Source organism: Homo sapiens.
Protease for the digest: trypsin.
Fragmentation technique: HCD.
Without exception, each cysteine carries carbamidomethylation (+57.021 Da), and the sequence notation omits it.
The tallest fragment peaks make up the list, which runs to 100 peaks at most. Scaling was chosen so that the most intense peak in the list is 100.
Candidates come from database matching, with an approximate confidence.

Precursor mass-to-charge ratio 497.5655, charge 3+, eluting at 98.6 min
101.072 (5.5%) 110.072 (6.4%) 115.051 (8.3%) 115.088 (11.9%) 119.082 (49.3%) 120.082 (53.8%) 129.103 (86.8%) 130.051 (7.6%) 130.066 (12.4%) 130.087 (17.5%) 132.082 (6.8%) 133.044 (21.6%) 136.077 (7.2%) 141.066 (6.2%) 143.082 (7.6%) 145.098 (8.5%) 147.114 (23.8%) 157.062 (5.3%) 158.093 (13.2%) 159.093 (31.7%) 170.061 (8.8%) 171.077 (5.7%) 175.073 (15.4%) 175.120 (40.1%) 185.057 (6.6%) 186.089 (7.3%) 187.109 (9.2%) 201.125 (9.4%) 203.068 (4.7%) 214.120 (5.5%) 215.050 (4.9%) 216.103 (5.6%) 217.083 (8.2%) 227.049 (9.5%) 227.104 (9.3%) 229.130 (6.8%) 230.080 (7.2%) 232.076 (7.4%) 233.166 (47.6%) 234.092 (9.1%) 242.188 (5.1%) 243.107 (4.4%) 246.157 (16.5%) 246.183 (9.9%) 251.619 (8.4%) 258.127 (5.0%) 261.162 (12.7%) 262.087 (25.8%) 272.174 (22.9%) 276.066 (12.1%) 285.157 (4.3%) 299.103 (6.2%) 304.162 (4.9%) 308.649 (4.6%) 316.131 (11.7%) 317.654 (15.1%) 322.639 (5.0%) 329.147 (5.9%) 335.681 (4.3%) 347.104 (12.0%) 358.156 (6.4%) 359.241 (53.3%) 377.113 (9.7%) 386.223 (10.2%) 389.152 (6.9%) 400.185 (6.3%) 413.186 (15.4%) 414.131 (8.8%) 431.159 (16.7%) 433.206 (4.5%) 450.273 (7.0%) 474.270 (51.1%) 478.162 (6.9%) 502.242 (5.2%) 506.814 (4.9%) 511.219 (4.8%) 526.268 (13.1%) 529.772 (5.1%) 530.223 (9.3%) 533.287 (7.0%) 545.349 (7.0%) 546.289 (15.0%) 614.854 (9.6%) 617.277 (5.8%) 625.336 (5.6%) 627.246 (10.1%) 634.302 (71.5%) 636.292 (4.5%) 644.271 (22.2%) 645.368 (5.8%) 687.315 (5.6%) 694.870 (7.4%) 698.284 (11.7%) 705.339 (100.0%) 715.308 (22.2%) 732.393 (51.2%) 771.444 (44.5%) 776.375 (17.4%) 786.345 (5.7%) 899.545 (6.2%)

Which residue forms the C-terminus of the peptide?
R = arginine.

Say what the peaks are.
  175.12 y1 +R
  246.16 y2 +A
  359.24 y3 +L
  474.27 y4 +D
  634.30 y5 +C
  317.65 y5 2+
  705.34 y6 +A
  776.38 y7 +A
  316.13 b2 +WE
  431.16 b3 +D
  530.22 b4 +V
  644.27 b5 +N
  715.31 b6 +A
  786.35 b7 +A
  158.09 y1-NH3
  229.13 y2-NH3
  617.28 y5-NH3
  308.65 y5-H2O 2+
  627.25 b5-NH3
  698.28 b6-NH3
  687.32 a6
  214.12 internal-AAA
  285.16 internal-VNA
  329.15 internal-DVN
  347.10 internal-ACD
  389.15 internal-CDL
  400.19 internal-DVNA
  133.04 imm. C(cam)
  159.09 imm. W

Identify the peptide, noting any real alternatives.
WEDVNAAACDLAR - 99%

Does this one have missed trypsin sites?
No missed sites.